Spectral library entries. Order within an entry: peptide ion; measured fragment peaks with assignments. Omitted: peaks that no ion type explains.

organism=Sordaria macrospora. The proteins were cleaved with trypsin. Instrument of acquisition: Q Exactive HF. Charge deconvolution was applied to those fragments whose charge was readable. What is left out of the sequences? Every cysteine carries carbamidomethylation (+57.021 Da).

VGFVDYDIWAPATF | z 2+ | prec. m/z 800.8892
120.0814;649 (imm. F)
129.1028;107 (a2)
136.0762;145 (imm. Y)
141.1027;327 (internal-AP-CO)
159.0920;288 (imm. W)
166.0867;411 (y1)
169.0977;778 (internal-AP)
173.0928;163 (internal-AT)
240.1350;103 (internal-APA)
249.1240;292 (y2-H2O)
252.1346;159 (internal-PAT-H2O)
267.1346;999 (y2)
270.1454;726 (internal-PAT)
304.1660;278 (b3)
320.1610;188 (y3-H2O)
341.1831;106 (internal-APAT)
394.1258;180 (internal-DYD)
417.2139;656 (y4-H2O)
419.1930;101 (internal-GFVD)
435.2255;848 (y4)
486.2366;93 (internal-DIWA)
488.2545;104 (y5-H2O)
506.2628;204 (y5)
518.2616;84 (b5)
796.3484;122 (b7)
909.4356;103 (b8)
1166.5580;212 (b10)
Reliability: 99%

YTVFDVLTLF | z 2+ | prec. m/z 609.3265
86.0972;999 (imm. L/I)
120.0813;833 (imm. F)
136.0760;217 (imm. Y)
166.0867;980 (y1)
187.1445;357 (internal-LT-CO)
197.1291;149 (internal-LT-H2O)
201.1254;59 (internal-TV)
213.1608;42 (internal-VL)
215.1398;281 (internal-LT)
237.1239;179 (a2)
247.1083;195 (b2-H2O)
263.1028;57 (internal-FD)
265.1186;187 (b2)
279.1709;462 (y2)
328.1844;59 (internal-DVL)
346.1774;252 (b3-H2O)
362.1716;310 (internal-VFD)
364.1887;64 (b3)
463.2181;110 (internal-TVFD)
475.2526;44 (internal-FDVL)
626.2823;156 (b5)
707.3409;137 (b6-H2O)
725.3513;102 (b6)
Reliability: 99%